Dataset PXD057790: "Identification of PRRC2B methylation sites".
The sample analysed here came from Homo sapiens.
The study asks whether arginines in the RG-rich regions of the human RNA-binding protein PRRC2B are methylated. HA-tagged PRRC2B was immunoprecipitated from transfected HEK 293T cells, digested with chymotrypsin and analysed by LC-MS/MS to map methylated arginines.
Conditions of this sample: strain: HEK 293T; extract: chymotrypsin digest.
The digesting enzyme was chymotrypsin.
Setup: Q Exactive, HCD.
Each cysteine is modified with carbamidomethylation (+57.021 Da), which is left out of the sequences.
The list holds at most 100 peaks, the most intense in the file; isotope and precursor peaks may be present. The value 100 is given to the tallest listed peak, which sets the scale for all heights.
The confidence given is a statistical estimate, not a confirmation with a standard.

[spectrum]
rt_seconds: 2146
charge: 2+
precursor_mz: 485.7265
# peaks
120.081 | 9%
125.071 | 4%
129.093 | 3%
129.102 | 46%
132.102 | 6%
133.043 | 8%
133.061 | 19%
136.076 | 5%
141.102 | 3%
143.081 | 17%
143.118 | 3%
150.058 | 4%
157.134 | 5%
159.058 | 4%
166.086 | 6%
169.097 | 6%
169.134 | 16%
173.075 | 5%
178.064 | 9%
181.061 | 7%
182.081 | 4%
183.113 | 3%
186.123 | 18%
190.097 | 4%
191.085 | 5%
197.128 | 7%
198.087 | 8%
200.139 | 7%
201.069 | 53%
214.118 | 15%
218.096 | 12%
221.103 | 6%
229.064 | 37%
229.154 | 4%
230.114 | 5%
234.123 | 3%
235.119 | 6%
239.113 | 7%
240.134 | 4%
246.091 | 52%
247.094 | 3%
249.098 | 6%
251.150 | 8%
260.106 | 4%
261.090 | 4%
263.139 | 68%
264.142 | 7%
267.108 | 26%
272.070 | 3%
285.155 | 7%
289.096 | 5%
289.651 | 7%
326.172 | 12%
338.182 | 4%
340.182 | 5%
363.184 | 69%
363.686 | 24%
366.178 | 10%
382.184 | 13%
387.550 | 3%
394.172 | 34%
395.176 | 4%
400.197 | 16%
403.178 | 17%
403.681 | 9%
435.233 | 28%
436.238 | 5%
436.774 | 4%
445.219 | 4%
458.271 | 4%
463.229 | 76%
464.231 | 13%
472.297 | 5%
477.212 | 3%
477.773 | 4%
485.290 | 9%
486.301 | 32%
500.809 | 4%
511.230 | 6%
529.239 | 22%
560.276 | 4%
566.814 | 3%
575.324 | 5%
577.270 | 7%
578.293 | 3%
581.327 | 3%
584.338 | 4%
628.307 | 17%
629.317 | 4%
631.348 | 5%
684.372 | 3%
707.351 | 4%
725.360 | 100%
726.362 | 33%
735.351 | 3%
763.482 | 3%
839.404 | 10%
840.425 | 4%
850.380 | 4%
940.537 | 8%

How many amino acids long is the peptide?
Length: 8 residues.

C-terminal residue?
Phenylalanine (F)

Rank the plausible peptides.
MNPVEHPF (0.99)

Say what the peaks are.
166.086 = y1 | 263.139 = y2 | 400.197 = y3 | 529.239 = y4 | 628.307 = y5 | 725.360 = y6 | 363.184 = y6++ | 839.404 = y7 | 246.091 = b2 | 382.184 = y3-H2O | 511.230 = y4-H2O | 707.351 = y6-H2O | 229.064 = b2-NH3 | 218.096 = a2 | 477.212 = p-NH3++ | 326.172 = int. PVE | 366.178 = int. VEH | 463.229 = int. PVEH | 120.081 = imm. F | 247.094 = b2 iso1 | 264.142 = y2 iso1 | 363.686 = y6++ iso1 | 464.231 = int. PVEH iso1 | 726.362 = y6 iso1

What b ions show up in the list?
b2.

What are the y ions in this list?
y1, y2, y3, y4, y5, y6 and y7.